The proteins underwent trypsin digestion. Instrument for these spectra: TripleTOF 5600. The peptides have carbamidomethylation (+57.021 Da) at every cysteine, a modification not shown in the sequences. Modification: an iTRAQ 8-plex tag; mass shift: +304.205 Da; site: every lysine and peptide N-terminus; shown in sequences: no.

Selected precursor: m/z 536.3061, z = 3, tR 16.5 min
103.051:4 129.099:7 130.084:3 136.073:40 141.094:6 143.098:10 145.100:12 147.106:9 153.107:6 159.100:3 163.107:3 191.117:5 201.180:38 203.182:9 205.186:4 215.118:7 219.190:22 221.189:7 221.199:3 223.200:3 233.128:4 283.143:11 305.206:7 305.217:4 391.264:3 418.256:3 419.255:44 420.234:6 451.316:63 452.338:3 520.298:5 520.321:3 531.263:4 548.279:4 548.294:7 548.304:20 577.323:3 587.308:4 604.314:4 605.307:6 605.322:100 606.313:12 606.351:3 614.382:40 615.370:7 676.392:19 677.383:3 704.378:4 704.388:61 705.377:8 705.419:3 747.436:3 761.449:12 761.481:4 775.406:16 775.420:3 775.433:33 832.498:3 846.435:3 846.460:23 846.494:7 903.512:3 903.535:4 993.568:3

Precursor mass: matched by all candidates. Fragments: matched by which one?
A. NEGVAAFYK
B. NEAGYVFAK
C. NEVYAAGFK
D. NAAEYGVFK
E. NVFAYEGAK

Option A: NEGVAAFYK. b and y ion matches: 11 for A, 3 for B, 3 for C, 2 for D and 2 for E.

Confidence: very high, 99%
Annotated peaks:
a_1	391.264
b_1	419.255
y_1	451.316
a_2	520.298
b_2-NH3	531.263
b_2	548.294
a_3	577.323
b_3-H2O	587.308
b_3	605.322
y_2	614.382
a_4	676.392
b_4	704.388
y_3	761.449
b_5	775.420
y_4	832.498
b_6	846.460
y_5	903.535